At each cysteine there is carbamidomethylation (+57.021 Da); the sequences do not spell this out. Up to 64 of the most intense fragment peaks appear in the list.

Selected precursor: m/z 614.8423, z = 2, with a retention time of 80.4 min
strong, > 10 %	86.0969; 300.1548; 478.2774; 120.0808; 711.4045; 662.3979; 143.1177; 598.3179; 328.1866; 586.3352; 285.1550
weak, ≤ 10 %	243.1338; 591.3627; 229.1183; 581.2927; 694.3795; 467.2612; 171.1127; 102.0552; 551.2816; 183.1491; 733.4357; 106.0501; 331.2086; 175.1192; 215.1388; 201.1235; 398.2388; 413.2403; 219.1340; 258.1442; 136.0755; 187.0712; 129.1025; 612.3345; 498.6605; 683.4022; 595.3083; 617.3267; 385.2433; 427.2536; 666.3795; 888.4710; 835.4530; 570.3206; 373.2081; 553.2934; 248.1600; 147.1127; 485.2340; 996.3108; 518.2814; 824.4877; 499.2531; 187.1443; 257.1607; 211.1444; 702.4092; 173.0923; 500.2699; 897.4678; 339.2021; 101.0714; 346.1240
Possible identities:
* IDVVNGIIEGLS [confident]
Mass error: -0.8 ppm
Share of listed intensity explained: 59%
Cleavages seen: 8 of 11
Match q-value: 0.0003
Protein: Formate--tetrahydrofolate ligase (fhs, D8DZC5)
Order not fixed by the main ion series: I1-D2, N5-G6, E9-G10
Identified fragments:
immonium L/I: 86.0969
int. IEG: 300.1548
b7: 711.4045
int. GI-CO: 143.1177
b6: 598.3179
b3: 328.1866
int. NGI: 285.1550
int. IE: 243.1338
b2: 229.1183
b6-NH3: 581.2927
b7-NH3: 694.3795
int. GI: 171.1127
immonium E: 102.0552
y1: 106.0501
int. IE-CO: 215.1388
a2: 201.1235
int. NGII: 398.2388
int. GIIE: 413.2403
y2: 219.1340
y3-H2O: 258.1442
int. EG: 187.0712
b4: 427.2536
a6: 570.3206
y5: 518.2814
b8: 824.4877
y5-H2O: 500.2699

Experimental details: The material is from Segatella baroniae B14. The sample: strain: B14; material: cells; medium: M2-B. The protease used was trypsin. Instrument and fragmentation method: Q Exactive HF, HCD.